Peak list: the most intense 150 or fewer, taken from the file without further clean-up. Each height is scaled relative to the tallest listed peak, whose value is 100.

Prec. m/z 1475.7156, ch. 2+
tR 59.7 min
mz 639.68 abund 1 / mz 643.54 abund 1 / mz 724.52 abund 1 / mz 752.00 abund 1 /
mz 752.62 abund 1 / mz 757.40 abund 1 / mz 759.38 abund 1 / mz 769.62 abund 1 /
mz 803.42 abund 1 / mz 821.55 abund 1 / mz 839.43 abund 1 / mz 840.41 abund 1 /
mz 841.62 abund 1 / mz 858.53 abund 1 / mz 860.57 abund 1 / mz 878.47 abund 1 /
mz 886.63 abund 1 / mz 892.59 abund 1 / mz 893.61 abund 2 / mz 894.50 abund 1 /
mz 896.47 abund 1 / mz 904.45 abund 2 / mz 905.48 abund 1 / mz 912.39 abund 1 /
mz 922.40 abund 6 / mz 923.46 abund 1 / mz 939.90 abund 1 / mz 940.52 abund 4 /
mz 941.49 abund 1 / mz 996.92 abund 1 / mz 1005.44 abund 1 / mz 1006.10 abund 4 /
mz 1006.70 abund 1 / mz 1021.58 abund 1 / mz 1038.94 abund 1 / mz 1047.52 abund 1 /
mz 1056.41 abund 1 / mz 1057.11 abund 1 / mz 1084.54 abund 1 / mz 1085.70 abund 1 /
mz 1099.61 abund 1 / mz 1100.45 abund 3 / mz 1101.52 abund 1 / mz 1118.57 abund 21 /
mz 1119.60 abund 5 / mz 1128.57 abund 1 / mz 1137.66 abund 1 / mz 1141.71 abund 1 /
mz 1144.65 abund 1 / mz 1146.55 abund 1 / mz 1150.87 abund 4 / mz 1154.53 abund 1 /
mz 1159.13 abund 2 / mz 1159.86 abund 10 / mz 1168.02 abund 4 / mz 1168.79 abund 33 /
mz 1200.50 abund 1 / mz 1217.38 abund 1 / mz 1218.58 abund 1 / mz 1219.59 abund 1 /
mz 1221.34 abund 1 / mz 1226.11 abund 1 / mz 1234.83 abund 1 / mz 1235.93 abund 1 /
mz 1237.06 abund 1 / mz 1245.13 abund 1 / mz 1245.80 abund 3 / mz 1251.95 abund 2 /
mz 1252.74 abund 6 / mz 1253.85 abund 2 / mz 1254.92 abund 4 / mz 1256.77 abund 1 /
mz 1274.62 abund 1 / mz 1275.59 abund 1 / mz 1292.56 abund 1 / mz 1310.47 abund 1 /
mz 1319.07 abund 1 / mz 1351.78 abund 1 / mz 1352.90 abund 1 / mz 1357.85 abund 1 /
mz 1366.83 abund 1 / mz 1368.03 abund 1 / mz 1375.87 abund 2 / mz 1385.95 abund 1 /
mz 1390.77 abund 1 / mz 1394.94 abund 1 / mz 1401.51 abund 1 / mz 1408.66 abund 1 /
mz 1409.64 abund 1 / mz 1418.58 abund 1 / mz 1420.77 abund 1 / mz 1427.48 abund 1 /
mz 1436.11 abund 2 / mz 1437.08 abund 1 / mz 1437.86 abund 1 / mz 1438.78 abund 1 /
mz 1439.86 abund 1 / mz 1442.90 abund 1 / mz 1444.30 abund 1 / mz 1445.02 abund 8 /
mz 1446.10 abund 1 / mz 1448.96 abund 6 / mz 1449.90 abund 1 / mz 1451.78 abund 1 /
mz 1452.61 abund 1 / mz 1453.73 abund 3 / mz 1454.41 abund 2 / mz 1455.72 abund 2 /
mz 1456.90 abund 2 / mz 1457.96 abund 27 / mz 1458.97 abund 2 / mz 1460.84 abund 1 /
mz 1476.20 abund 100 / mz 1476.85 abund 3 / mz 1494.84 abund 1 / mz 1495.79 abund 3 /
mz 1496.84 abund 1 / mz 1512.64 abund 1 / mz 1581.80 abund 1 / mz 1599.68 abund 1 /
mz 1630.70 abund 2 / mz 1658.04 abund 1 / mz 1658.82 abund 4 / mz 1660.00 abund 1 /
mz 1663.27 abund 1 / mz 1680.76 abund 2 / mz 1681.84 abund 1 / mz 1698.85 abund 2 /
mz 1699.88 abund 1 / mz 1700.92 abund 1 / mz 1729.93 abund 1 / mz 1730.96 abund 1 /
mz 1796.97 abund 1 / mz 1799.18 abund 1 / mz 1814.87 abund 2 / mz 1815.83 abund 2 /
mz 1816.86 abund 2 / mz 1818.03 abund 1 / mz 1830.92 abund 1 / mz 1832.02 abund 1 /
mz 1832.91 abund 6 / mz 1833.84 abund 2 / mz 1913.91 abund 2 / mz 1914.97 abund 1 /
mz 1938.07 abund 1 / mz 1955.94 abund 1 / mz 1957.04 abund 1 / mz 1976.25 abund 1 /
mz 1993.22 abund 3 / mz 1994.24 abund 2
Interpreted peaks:
1168.79,y21²⁺
1118.57,y9
1159.86,y21-H2O²⁺
1832.91,b18
1252.74,y10
922.40,b9-H2O
1119.60,y9 isotope
1254.92,y23²⁺
1006.10,y18²⁺
940.52,b9
1658.82,y14
1495.79,y13
1245.80,y23-H2O²⁺
1455.72,b14
1680.76,b17-H2O
1833.84,b18 isotope
1816.86,y16
1698.85,b17
1913.91,y17
1814.87,b18-H2O
1253.85,y10 isotope
1456.90,b14 isotope
1815.83,b18-H2O isotope
858.53,y7
1438.78,y12
1351.78,y11
923.46,b9-H2O isotope
1439.86,y12 isotope
1729.93,y15
757.40,y6
1914.97,y17 isotope
1660.00,y14 isotope
1681.84,b17-H2O isotope
1699.88,b17 isotope
839.43,b8
1021.58,y8
1496.84,y13 isotope
1274.62,b13-H2O
1581.80,b16-H2O
1292.56,b13
1818.03,y16 isotope
1730.96,y15 isotope
941.49,b9 isotope
1352.90,y11 isotope
1275.59,b13-H2O isotope
Best candidate: LSLEGDHSTPPSAYGSVK(+6)PYTNFDAER(+6) [almost certain, 99%]
Modified residues: a heavy SILAC label on K18 and a heavy SILAC label on R27
Elemental formula: C117[13C]12H192N34O45
Calculated mass: 2949.4183 Da
Error: -0.6 ppm
Cleavages seen: 16 of 26
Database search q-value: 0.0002
From protein: Annexin A2 (Anxa2, P07356)
Protein positions: 11-37
Order taken from the database: L1-E4, G5-D6, H7-S8, N22-R27

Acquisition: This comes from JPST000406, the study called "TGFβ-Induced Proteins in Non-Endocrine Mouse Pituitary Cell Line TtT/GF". In terms of species, the sample is from Mus musculus. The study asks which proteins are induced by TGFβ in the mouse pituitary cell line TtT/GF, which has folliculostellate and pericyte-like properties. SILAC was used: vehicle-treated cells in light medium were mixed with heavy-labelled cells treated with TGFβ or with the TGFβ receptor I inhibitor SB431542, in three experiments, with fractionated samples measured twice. Sample conditions: strain: TtT/GF; material: cultured cells; silac mix: vehicle (light) and SB431542 TGFβ receptor I inhibitor (heavy); fraction: fraction 5. Protein cleavage by trypsin. The peptides were measured on LTQ Orbitrap. The fragment scans are low resolution (about ±0.5 m/z).